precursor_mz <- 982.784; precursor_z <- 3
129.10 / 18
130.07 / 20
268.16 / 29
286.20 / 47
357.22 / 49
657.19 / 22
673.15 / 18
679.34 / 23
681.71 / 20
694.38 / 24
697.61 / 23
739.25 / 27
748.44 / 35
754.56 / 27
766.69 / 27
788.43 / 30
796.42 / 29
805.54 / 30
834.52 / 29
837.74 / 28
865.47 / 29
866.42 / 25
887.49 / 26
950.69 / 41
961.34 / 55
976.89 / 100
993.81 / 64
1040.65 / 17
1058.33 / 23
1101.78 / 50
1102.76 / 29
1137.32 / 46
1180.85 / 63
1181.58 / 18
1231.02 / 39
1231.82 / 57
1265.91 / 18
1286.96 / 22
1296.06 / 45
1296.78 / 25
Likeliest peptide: [Acetyl]-ATAAETSASEPEAESKAGPKADGEEDEVK
Probability: 99%
Formula: C120H192N32O54
Calculated monoisotopic mass: 2945.3262 Da
Bonds covered: 12 of 28
From protein: Spliceosome associated factor 3, U4/U6 recycling protein (SART3, Q15020)
Species: Homo sapiens
Measured neutral mass: 2945.330 Da
Residues whose order the peaks leave open: A1-A3, S9-E10, P11-E14, S15-K16, G18-D22, E24-K29
Explained peaks: {"748.44": "y_6", "805.54": "y_7", "673.15": "y_13^2", "993.81": "y_19^2", "1101.78": "y_21^2", "1137.32": "y_22^2", "1180.85": "y_23^2", "1231.02": "y_24^2", "1296.06": "y_25^2", "286.20": "b_3", "357.22": "b_4", "961.34": "b_10", "694.38": "b_14^2", "837.74": "b_17^2", "129.10": "y_1-H2O", "130.07": "y_1-NH3", "788.43": "y_7-NH3", "268.16": "b_3-H2O", "1040.65": "b_11-H2O", "1058.33": "y_20^2 or b_11", "1286.96": "b_26^2 or y_25-H2O^2", "976.89": "prec-H2O^3"}

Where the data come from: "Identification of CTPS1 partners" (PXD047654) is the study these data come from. The sample derives from Homo sapiens. The sample: strain: HEK293T; material: cells; extract: GFP-Trap immunoprecipitate, on-bead tryptic digest. The proteins were cleaved with trypsin. Fragmentation was carried out by HCD, with Orbitrap Fusion as the instrument. Fragment m/z values are accurate only to about 0.5.